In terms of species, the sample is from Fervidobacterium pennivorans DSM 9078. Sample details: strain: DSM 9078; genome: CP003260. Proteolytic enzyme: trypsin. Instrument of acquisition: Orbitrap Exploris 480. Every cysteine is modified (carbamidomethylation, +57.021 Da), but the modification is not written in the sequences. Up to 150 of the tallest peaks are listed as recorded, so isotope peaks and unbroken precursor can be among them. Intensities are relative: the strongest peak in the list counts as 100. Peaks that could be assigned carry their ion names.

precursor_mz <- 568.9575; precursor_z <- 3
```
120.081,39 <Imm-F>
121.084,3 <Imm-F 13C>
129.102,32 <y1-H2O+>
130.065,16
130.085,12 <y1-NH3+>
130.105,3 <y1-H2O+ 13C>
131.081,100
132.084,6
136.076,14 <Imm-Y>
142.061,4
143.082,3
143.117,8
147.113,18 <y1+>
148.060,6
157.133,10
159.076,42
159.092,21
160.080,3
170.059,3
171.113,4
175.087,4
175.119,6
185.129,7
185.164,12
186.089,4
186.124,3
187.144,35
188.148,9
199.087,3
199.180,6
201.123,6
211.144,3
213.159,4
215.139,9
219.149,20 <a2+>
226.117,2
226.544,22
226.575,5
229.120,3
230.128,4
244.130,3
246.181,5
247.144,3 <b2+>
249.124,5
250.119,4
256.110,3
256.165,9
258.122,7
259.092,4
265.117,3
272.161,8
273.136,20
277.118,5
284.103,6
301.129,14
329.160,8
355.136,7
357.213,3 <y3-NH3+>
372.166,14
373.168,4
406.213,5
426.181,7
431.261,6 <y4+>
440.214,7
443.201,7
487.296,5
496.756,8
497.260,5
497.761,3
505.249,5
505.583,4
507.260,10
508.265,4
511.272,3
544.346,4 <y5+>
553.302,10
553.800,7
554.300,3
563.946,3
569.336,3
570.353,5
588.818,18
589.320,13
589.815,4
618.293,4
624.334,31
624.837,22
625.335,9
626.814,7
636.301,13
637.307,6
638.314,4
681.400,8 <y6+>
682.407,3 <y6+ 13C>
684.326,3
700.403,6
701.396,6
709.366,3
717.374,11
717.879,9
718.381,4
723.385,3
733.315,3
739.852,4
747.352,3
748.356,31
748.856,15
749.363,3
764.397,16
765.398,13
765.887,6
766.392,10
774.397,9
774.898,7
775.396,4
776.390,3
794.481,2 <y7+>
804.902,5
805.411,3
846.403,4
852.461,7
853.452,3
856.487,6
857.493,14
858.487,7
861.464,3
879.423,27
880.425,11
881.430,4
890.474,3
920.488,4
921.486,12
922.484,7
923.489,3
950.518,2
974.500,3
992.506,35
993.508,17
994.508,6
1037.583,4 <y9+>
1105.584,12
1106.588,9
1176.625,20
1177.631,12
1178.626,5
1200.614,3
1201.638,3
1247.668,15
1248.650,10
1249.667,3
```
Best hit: VFEEYENLHIGNLK
Certainty: strong, 90%
Modifications: none
Calculated mass: 1703.8519 Da
Precursor mass error: -0.7 ppm
Bond coverage: 7 of 13
Protein match: tRNA uridine 5-carboxymethylaminomethyl modification enzyme MnmG (mnmG, H9UET2)
Residues: 571-584
Species: Fervidobacterium pennivorans